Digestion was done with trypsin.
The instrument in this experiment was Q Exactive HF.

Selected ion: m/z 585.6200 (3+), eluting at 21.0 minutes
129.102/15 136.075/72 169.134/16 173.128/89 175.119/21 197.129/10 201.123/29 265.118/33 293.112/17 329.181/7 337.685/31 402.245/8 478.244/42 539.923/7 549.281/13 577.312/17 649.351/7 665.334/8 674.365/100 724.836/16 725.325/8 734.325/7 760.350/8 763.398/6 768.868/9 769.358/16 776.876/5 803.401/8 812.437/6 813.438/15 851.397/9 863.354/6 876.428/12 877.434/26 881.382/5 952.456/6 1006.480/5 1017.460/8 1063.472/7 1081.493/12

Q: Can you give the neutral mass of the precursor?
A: Computed: 1753.838 Da. Method: (m/z − 1.00728) × 3.

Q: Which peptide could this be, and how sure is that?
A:
1. TVQQHAGETEPVATMR | firm, 99%

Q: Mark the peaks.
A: [(169.134, "int. PV-CO"), (173.128, "a2"), (175.119, "y1"), (197.129, "int. PV"), (201.123, "b2"), (329.181, "b3"), (337.685, "y6++"), (478.244, "y4"), (577.312, "y5"), (665.334, "b6"), (674.365, "y6"), (768.868, "y14-H2O++"), (769.358, "y14-NH3++"), (803.401, "y7"), (851.397, "b8"), (952.456, "b9"), (1063.472, "b10-H2O"), (1081.493, "b10")]

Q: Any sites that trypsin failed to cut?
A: No.